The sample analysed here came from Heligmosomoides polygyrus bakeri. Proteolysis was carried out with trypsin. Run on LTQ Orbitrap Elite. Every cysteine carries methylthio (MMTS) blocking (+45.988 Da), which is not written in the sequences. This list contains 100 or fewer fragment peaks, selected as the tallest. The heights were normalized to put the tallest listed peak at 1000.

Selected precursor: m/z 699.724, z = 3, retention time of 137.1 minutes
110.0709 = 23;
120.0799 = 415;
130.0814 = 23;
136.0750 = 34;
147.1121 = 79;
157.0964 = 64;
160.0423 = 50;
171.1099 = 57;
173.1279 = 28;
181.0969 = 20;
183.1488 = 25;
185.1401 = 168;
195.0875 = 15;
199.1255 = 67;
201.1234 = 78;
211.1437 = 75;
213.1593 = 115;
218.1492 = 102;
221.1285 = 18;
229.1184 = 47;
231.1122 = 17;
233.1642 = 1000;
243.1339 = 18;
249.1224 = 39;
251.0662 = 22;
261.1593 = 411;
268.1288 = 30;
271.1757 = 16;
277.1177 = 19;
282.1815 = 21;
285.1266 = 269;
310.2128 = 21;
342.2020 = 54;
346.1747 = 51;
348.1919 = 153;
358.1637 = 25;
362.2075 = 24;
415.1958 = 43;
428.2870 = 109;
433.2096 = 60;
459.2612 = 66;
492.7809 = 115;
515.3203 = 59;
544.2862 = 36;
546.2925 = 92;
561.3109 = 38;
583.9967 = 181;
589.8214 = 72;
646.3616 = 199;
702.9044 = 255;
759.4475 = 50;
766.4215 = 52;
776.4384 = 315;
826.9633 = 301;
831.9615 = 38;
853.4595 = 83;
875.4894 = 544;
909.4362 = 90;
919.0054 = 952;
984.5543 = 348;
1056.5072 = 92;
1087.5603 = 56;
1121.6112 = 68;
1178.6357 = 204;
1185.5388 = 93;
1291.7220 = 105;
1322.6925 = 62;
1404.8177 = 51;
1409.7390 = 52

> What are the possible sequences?
FISPTFLIGHPQIMSPLAK
Confidence: 99%

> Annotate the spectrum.
147.1121 -> y1, 218.1492 -> y2, 428.2870 -> y4, 515.3203 -> y5, 646.3616 -> y6, 759.4475 -> y7, 984.5543 -> y9, 492.7809 -> y9++, 1121.6112 -> y10, 561.3109 -> y10++, 1178.6357 -> y11, 589.8214 -> y11++, 1291.7220 -> y12, 702.9044 -> y13++, 776.4384 -> y14++, 826.9633 -> y15++, 875.4894 -> y16++, 583.9967 -> y16+++, 919.0054 -> y17++, 261.1593 -> b2, 348.1919 -> b3, 546.2925 -> b5, 201.1234 -> y2-NH3, 233.1642 -> a2, 183.1488 -> internal PL-CO, 195.0875 -> internal GH, 211.1437 -> internal PL, 221.1285 -> internal TF-CO, 231.1122 -> internal TF-H2O, 249.1224 -> internal TF, 282.1815 -> internal PLA, 346.1747 -> internal PTF, 362.2075 -> internal TFL, 433.2096 -> internal SPTF, 459.2612 -> internal PTFL, 110.0709 -> imm H, 120.0799 -> imm F